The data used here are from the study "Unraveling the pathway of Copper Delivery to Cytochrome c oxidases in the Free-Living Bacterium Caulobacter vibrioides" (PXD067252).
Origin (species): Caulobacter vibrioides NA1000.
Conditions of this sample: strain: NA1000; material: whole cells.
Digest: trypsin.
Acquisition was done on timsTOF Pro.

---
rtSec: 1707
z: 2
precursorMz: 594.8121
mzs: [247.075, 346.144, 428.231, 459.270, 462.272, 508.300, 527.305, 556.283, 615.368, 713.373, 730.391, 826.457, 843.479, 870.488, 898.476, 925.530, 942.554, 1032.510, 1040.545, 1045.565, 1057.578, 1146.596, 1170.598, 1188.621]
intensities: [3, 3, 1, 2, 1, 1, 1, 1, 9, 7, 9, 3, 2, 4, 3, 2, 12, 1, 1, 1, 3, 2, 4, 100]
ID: MDVIDAVNRR
Estimated confidence: confident
Elemental formula: C48H85N17O16S | Calculated mass: 1187.6081 Da | Error: +1.3 ppm | Bonds covered: 5 of 9 | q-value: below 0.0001 | From protein: FMN-binding nitroreductase family enzyme (CCNA_00327, A0A0H3C5M4) | Organism: Caulobacter vibrioides | Precursor neutral mass: 1187.610 Da | Residues the ladder does not order: A6-R10
Labelled peaks:
m/z 615.37: y5
m/z 730.39: y6
m/z 843.48: y7
m/z 942.55: y8
m/z 1057.58: y9
m/z 247.08: b2
m/z 346.14: b3
m/z 428.23: y3-17
m/z 527.31: y4-17
m/z 713.37: y6-17
m/z 826.46: y7-17
m/z 925.53: y8-17
m/z 1040.55: y9-17
m/z 1188.62: precursor